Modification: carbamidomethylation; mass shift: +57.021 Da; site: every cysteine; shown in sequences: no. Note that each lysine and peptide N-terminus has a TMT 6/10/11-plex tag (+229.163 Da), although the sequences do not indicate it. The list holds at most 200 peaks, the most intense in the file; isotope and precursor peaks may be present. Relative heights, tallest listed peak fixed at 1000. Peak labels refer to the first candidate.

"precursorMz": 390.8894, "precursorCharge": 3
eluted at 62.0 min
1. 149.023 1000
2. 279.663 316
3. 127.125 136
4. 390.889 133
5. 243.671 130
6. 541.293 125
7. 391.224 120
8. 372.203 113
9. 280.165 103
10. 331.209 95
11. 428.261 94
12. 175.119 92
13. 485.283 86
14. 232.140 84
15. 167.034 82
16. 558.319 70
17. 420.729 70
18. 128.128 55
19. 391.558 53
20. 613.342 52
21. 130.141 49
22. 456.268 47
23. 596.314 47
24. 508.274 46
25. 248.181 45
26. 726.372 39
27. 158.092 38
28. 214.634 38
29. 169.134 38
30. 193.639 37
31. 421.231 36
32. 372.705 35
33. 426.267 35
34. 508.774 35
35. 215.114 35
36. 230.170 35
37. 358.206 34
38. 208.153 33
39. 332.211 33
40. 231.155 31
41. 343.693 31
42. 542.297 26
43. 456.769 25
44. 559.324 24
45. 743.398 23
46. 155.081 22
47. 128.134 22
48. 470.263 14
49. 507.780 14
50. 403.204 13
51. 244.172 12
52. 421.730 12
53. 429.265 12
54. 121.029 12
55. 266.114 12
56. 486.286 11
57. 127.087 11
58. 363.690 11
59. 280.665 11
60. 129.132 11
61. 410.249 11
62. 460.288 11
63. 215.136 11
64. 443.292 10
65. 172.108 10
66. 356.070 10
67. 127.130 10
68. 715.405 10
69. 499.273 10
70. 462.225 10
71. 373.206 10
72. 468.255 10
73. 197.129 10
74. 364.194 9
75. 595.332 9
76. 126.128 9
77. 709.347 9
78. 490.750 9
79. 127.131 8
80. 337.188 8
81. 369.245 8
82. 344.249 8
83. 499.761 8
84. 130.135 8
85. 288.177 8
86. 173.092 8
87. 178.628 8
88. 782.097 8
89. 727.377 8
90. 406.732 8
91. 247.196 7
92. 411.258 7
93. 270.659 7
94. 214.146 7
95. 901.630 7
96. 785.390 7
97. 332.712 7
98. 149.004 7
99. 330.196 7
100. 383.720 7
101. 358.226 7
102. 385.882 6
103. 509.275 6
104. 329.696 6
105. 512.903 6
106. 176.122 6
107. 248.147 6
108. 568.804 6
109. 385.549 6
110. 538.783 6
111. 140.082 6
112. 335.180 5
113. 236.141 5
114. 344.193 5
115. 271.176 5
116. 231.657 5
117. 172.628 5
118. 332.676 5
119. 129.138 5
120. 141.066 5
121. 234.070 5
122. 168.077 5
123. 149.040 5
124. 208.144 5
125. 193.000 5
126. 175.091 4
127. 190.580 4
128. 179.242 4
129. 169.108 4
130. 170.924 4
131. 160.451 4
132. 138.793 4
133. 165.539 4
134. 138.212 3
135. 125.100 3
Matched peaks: y1 +R at 175.119; y2 +G at 232.140; y3 +V at 331.209; y4 +P at 428.261; y4++ at 214.634; y5 +G at 485.283; y6 +Q at 613.342; y8 +GD at 785.390; b1++ +R at 193.639; b2 +G at 443.292; b3 +D at 558.319; b3++ at 279.663; b4++ +Q at 343.693; b5 +G at 743.398; b5++ at 372.203; b6++ +P at 420.729; b7++ +V at 470.263; y1-NH3 at 158.092; y2-NH3 at 215.114; y4-H2O at 410.249; y5-NH3 at 468.255; y6-NH3 at 596.314; b2-NH3 at 426.267; b3-NH3 at 541.293; b3-H2O++ at 270.659; b4-NH3++ at 335.180; b5-NH3 at 726.372; b5-NH3++ at 363.690; a5 at 715.405; prec+++ at 390.889; internal GP-CO at 127.087; internal GP at 155.081; internal PV-CO at 169.134; internal PV at 197.129; tag ion at 230.170; reporter ion at 126.128; reporter ion at 127.125; reporter ion at 127.130; reporter ion at 127.131; reporter ion at 128.128; reporter ion at 128.134; reporter ion at 129.132; reporter ion at 129.138; reporter ion at 130.135; reporter ion at 130.141; y1 isotope at 176.122; y4++ isotope at 215.136; b3++ isotope at 280.165; b3++ 2nd isotope at 280.665; y3 isotope at 332.211; b4++ isotope at 344.193; b5-NH3++ isotope at 364.194; b5++ isotope at 372.705; b5++ 2nd isotope at 373.206; prec+++ isotope at 391.224; prec+++ 2nd isotope at 391.558; b6++ isotope at 421.231; b6++ 2nd isotope at 421.730; y4 isotope at 429.265; y5 isotope at 486.286; b3-NH3 isotope at 542.297; b3 isotope at 559.324; b5-NH3 isotope at 727.377
Peptide call: RGDQGPVGR
Assignment confidence: 99%
Molecular formula: C45[13C]4H84N17[15N]O15
Calculated monoisotopic mass: 1169.6468 Da
Bond coverage: 8 of 8
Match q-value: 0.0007
From protein: Collagen alpha-2(I) chain (COL1A2, P08123)
Position in protein: 822-830
Measured neutral mass: 1169.646 Da
Residues the ladder does not order: none

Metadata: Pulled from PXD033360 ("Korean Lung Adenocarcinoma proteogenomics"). Derived from Homo sapiens. Recorded for this sample: material: lung tissue; clinical group: never-smoker lung adenocarcinoma without EGFR or ALK alteration; extract: tryptic peptides, high-pH reversed-phase fraction, global proteome; fraction: 17. The digesting enzyme was trypsin. MS2 spectra: HCD, acquired on Q Exactive.